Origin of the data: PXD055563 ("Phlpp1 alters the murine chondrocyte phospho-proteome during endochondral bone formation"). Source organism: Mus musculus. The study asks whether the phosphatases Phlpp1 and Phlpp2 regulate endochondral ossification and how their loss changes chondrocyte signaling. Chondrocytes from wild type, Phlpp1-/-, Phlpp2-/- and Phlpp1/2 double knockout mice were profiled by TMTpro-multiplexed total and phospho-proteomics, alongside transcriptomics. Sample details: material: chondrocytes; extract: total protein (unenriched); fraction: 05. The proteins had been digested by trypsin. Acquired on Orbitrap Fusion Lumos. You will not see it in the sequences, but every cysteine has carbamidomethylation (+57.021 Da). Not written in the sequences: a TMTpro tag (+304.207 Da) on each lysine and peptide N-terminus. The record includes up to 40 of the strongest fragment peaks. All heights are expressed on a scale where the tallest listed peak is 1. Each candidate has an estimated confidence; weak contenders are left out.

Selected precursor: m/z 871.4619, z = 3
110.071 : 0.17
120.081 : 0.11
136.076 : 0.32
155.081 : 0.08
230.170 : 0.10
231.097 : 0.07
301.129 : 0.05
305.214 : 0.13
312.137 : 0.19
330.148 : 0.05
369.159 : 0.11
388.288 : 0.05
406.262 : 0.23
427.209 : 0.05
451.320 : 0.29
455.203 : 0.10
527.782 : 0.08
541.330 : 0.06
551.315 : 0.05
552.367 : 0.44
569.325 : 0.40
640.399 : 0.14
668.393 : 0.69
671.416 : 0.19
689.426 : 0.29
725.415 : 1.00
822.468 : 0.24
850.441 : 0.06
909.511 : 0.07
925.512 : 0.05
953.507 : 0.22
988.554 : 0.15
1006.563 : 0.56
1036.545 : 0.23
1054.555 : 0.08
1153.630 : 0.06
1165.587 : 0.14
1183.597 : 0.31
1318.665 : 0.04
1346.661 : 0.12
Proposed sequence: TYVGPMTEYLFPGYHTK, probability 99%
Modifications: only the fixed ones; Matched intensity: 94%; From protein: Multifunctional procollagen lysine hydroxylase and glycosyltransferase LH3 (Plod3, Q9R0E1); Protein positions: 632-648; Measured neutral mass: 2611.364 Da
Assigned peaks: {"immonium H": 110.07, "immonium F": 120.08, "immonium Y": 136.08, "internal GP": 155.08, "internal TE": 231.10, "internal YH": 301.13, "whole tag": 305.21, "internal PMT-H2O": 312.14, "internal PMT": 330.15, "b1": 406.26, "y1": 451.32, "internal PGYH": 455.20, "a2": 541.33, "b2-H2O": 551.32, "y2": 552.37, "b2": 569.33, "a3": 640.40, "b3": 668.39, "y3-H2O": 671.42, "y3": 689.43, "b4": 725.42, "b5": 822.47, "y5": 909.51, "a6": 925.51, "b6": 953.51, "y6-H2O": 988.55, "y6": 1006.56, "b7-H2O": 1036.55, "b7": 1054.56, "y7": 1153.63, "b8-H2O": 1165.59, "b8": 1183.60, "a9": 1318.67, "b9": 1346.66}